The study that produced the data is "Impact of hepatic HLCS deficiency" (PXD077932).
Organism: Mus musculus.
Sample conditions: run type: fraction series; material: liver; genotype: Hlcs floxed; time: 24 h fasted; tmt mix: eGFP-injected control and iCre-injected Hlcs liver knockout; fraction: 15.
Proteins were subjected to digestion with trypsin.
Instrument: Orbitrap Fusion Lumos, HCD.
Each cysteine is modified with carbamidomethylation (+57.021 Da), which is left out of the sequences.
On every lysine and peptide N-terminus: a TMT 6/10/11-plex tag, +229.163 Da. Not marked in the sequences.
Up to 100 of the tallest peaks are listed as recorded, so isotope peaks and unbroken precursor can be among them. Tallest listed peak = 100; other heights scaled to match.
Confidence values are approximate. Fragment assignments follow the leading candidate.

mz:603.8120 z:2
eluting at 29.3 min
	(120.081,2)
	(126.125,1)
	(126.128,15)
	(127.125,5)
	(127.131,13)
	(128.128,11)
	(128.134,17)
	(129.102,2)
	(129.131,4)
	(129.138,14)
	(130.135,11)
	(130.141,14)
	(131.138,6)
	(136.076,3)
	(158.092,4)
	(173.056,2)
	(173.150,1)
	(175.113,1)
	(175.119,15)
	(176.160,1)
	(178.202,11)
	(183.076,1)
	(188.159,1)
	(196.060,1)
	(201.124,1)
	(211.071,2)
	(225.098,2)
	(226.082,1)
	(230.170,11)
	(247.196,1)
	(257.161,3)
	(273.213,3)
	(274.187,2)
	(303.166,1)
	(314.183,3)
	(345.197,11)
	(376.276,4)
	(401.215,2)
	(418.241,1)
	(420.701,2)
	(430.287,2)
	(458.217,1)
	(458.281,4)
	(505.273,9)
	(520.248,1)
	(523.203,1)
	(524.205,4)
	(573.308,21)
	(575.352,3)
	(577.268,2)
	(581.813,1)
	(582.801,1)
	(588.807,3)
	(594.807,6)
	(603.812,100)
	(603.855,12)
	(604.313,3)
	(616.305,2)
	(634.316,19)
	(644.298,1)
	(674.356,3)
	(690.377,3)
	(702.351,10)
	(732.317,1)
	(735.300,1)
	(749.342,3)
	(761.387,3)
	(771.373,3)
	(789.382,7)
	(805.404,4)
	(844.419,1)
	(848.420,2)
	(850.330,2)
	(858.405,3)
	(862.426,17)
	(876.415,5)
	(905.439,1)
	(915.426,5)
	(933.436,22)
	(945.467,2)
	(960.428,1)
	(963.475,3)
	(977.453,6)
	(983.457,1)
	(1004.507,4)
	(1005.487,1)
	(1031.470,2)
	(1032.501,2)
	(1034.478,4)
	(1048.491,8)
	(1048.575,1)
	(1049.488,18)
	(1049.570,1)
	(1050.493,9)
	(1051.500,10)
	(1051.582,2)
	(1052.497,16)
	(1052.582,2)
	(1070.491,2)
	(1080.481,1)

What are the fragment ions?
175.119: y1; 274.187: y2; 418.241: y4; 505.273: y5; 634.316: y6; 749.342: y7; 862.426: y8; 345.197: b1; 458.281: b2; 573.308: b3; 702.351: b4; 789.382: b5; 876.415: b6; 933.436: b7; 1032.501: b8; 158.092: y1-NH3; 257.161: y2-NH3; 314.183: y3-NH3; 401.215: y4-NH3; 616.305: y6-H2O; 732.317: y7-NH3; 844.419: y8-H2O; 771.373: b5-H2O; 858.405: b6-H2O; 915.426: b7-H2O; 430.287: a2; 674.356: a4; 761.387: a5; 848.420: a6; 905.439: a7; 1004.507: a8; 594.807: parent-H2O²⁺; 603.812: parent²⁺; 230.170: cleaved tag; 126.125: reporter; 126.128: reporter; 127.125: reporter; 127.131: reporter; 128.128: reporter; 128.134: reporter; 129.131: reporter; 129.138: reporter; 130.135: reporter; 130.141: reporter; 131.138: reporter; 604.313: parent²⁺ isotope

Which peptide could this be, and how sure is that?
DLDESSGVR
Probability: 0.99
Lower-ranked matches: n/a